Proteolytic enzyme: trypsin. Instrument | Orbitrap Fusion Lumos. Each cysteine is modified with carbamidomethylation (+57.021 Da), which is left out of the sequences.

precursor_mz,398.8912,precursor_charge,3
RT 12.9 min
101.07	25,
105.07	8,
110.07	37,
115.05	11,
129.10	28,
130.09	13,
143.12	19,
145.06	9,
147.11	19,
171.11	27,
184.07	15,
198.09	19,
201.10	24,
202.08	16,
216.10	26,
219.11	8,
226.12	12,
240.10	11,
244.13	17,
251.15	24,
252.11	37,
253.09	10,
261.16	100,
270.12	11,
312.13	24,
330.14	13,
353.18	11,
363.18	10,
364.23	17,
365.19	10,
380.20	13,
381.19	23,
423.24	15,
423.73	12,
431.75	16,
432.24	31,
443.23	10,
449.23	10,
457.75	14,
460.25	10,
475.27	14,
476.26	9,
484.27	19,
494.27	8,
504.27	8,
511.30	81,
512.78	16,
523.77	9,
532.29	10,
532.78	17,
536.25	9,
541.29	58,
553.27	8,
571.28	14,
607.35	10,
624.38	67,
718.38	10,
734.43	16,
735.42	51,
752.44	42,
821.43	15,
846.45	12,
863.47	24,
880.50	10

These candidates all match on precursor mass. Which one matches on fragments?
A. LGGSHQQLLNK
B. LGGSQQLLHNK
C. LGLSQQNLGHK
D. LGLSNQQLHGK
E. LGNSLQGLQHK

Option B. Matched b and y ions: 8 for A, 12 for B, 4 for C, 4 for D and 4 for E.

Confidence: 0.99
Fragment matches: 261.16: y2, 511.30: y4, 624.38: y5, 541.29: y10 2+, 735.42: y6-NH3, 752.44: y6, 252.11: internal HN, 110.07: immonium H, 432.24: y7-NH3 2+, 129.10: y1-H2O, 171.11: b2, 216.10: internal SQ, 101.07: immonium Q, 251.15: internal LH, 863.47: y7-NH3, 381.19: y3-NH3, 143.12: a2, 198.09: internal SQ-H2O, 147.11: y1, 484.27: y8 2+, 244.13: y2-NH3, 364.23: internal LLH, 532.78: y10-NH3 2+, 202.08: internal GGS, 512.78: y9 2+, 184.07: internal GGS-H2O, 571.28: b6, 475.27: y8-H2O 2+, 130.09: y1-NH3, 380.20: y3-H2O, 330.14: internal GGSQ, 115.05: internal GG, 365.19: internal LHN, 443.23: b5, 607.35: y5-NH3, 880.50: y7, 532.29: y10-H2O 2+, 145.06: internal GS, 553.27: b6-H2O, 504.27: y9-NH3 2+, 494.27: y4-NH3